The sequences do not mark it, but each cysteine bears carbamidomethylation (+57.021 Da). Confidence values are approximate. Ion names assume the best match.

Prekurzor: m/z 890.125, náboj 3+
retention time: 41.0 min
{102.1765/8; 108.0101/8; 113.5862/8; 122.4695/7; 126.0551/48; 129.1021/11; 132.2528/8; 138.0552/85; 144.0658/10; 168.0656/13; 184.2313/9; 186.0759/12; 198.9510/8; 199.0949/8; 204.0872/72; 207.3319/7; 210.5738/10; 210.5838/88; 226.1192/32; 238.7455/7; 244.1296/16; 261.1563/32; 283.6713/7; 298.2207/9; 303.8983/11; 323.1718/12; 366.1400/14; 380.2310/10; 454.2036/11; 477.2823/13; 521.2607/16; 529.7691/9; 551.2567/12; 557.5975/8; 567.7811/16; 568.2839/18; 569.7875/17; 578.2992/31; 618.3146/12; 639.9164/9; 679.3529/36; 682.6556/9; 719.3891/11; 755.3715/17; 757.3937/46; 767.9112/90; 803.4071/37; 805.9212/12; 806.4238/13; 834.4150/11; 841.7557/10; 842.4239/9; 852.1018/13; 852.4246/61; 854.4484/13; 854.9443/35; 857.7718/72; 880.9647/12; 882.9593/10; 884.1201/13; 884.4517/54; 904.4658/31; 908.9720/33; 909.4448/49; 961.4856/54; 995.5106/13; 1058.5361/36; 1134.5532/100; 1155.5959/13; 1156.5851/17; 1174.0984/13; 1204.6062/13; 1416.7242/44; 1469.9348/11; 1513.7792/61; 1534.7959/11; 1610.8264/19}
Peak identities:
mz,ion
261.16,y2+ +NK
755.37,y7+
852.42,y8+ +P
909.44,y9+ +G
1134.55,y11+ +PQ
567.78,y11++
1416.72,y14+ +PGK
1513.78,y15+ +P
757.39,y15++
1610.83,y16+ +P
805.92,y16++
854.45,y17++ +P
882.96,y18++ +G
995.51,y20++ +PQ
857.77,y26+++
323.17,b3+ +PPQ
551.26,b6+ +GGN
679.35,b7+ +K
904.47,b9+ +PQ
961.49,b10+ +G
1058.54,b11+ +P
529.77,b11++
1155.60,b12+ +P
578.30,b12++
767.91,b16++
908.97,b19++ +PQG
1204.61,b25++
129.10,y1-H2O+
244.13,y2-NH3+
834.42,y8-H2O+
521.26,b11-NH3++
569.79,b12-NH3++
618.31,b13-NH3++
884.12,parent-H2O+++
884.45,parent-NH3+++
226.12,int. PQ
380.23,int. PPGK
454.20,int. PQGGN
477.28,int. PPPGK
568.28,y11++ isotope
806.42,y16++ isotope
Candidate: PPQGGNKPQGPPPPGKPQGPPPQGDNK
Chance of being right: 99%
Modifications: none | Intensity explained: 64% | Bond coverage: 14 of 26 | From protein: Basic salivary proline-rich protein 2 (PRB2, P02812) | Precursor neutral mass: 2667.353 Da | Order not fixed by the main ion series: P2-Q3, G4-N6, P8-Q9, P14-K16, P17-Q18, P21-D25, N26-K27

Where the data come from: The material is from Homo sapiens. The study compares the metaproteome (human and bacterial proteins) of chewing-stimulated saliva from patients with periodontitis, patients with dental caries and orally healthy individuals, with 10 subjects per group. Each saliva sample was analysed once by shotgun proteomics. Peptides were fragmented with HCD.